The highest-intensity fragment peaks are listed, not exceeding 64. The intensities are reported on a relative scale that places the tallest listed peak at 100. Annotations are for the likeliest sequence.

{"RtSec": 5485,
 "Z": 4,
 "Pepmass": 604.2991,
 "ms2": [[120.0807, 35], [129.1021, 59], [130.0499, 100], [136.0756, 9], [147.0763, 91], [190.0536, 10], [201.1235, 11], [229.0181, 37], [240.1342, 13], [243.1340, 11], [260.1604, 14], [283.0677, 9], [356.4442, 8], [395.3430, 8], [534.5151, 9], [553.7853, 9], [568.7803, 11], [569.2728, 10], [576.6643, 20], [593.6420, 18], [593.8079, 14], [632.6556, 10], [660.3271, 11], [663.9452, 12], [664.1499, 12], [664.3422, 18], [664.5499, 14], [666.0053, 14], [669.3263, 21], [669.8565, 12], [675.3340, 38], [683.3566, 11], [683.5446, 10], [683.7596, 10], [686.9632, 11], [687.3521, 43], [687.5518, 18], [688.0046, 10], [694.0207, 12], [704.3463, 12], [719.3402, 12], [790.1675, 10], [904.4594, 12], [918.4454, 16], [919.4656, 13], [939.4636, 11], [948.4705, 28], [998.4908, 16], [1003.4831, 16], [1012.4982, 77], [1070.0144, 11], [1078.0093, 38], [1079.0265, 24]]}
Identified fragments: y1 (147.0763) | y2 (260.1604) | y18 2+ (1079.0265) | b8 (918.4454) | b15 2+ (904.4594) | b17 2+ (1012.4982) | b17 3+ (675.3340) | b18 2+ (1078.0093) | y1-NH3 (130.0499) | y2-NH3 (243.1340) | y18-H2O 2+ (1070.0144) | b2-H2O (240.1342) | b16-NH3 2+ (939.4636) | b17-H2O 2+ (1003.4831) | int(SI) (201.1235) | immonium F (120.0807)
Candidates, best first:
1. KETTEESIKETERFVSEMLQ: 0.90
PTMs: none | Monoisotopic mass: 2413.1683 Da | Share of listed intensity explained: 48% | Cleavages seen: 6 of 19 | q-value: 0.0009 | Species: Homo sapiens | Measured neutral mass: 2413.167 Da | Order not shown by the fragments: K1-E2, T3-I8, K9-V15, S16-E17

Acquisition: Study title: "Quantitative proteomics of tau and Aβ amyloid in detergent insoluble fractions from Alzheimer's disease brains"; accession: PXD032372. In terms of species, the sample is from Homo sapiens. Recorded for this sample: material: frontal cortex; clinical group: Alzheimer's disease. The peptides come from proteins digested with Lys-N. For these measurements the instrument was Orbitrap Eclipse and fragmentation was done by HCD.